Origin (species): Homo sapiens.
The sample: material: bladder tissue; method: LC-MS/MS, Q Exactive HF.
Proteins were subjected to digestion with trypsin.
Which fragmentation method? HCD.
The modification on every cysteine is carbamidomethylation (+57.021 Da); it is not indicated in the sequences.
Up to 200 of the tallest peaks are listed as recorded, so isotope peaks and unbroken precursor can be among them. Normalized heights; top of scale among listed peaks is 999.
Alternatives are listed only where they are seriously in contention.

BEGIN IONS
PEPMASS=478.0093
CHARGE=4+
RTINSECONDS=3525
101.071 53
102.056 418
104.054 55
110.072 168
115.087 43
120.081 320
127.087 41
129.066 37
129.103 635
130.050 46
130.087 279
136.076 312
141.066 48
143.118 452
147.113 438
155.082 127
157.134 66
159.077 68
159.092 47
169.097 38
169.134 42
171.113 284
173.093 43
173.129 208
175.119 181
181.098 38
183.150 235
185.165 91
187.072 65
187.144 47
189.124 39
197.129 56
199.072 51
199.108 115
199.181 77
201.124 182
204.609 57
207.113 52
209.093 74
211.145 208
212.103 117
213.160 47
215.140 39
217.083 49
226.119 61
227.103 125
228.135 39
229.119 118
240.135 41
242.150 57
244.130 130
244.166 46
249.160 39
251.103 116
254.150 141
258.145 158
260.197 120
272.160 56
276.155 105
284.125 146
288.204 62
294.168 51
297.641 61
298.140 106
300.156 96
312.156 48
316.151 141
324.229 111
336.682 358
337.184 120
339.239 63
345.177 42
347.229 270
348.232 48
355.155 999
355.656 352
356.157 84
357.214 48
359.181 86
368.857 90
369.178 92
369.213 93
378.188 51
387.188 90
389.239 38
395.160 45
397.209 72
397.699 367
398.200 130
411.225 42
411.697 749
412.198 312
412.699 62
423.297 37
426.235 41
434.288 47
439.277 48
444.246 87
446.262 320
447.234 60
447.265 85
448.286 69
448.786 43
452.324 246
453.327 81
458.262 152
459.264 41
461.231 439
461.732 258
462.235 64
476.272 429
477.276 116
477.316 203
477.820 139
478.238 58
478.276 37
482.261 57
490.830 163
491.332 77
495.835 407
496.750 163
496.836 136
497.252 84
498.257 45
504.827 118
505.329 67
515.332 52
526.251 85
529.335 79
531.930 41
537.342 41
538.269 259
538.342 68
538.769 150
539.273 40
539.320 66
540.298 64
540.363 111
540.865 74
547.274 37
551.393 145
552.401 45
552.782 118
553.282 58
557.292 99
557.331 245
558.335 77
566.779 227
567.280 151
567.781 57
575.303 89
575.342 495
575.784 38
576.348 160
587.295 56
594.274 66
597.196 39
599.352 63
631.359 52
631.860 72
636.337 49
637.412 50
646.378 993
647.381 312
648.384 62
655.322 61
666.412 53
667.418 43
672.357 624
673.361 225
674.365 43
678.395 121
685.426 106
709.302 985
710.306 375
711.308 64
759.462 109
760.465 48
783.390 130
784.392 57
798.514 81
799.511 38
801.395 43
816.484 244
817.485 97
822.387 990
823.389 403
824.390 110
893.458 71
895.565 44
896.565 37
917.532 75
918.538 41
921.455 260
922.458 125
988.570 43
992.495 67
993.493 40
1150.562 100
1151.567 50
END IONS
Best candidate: RHNADDIVATGLAVESIK
How sure: 99%
Molecular formula: C81H137N25O28
Calculated monoisotopic mass: 1908.0065 Da
Mass error: +0.8 ppm
Source protein: Disco-interacting protein 2 homolog B (DIP2B, Q9P265)
Order taken from the database: R1-H2, A4-D5
Labelled peaks:
355.155	b(6)(2+)
646.378	y(6)
822.387	b(7)
709.302	b(6)
411.697	b(7)(2+)
129.103	y(1)-18
575.342	y(5)
143.118	VA-28 internal
461.231	b(8)(2+)
147.113	y(1)
476.272	y(4)
102.056	immonium E
823.389	b(7) 13C
710.306	b(6) 13C
355.656	b(6)(2+) 13C
647.381	y(6) 13C
412.198	b(7)(2+) 13C
171.113	VA internal
130.087	y(1)-17
347.229	y(3)
921.455	b(8)
538.269	b(10)-18(2+)
461.732	b(8)(2+) 13C
557.331	y(5)-18
816.484	y(8)
566.779	b(11)-18(2+)
173.129	SI-28 internal
201.124	SI internal
110.072	immonium H
496.750	b(9)(2+)
576.348	y(5) 13C
458.262	y(4)-18
567.280	b(11)-18(2+) 13C
538.769	b(10)-18(2+) 13C
316.151	VES internal
254.150	VAT-18 internal
155.082	AT-18 internal
922.458	b(8) 13C
260.197	y(2)
229.119	DI internal
477.276	y(4) 13C
824.390	b(7) 13C2
759.462	y(7)
298.140	VES-18 internal
276.155	b(2)-18
1150.562	b(11)
817.485	y(8) 13C
300.156	AVE internal
185.165	IV-28 internal
387.188	AVES internal
356.157	b(6)(2+) 13C2
497.252	b(9)(2+) 13C
558.335	y(5)-18 13C
917.532	y(9)
893.458	a(8)
159.077	TG internal
992.495	b(9)
594.274	b(5)
187.072	AD internal
462.235	b(8)(2+) 13C2
711.308	b(6) 13C2
412.699	b(7)(2+) 13C2
648.384	y(6) 13C2
297.641	b(5)(2+)
204.609	b(3)(2+)
242.150	GLA internal
567.781	b(11)-18(2+) 13C2
272.160	VAT internal
199.072	ES-18 internal
294.168	b(2)
1151.567	b(11) 13C
217.083	ES internal
141.066	TG-18 internal
348.232	y(3) 13C
760.465	y(7) 13C
213.160	IV internal
173.093	AT internal
988.570	y(10)
918.538	y(9) 13C
459.264	y(4)-18 13C
993.493	b(9) 13C
539.273	b(10)-18(2+) 13C2
575.784	b(11)(2+)
547.274	b(10)(2+)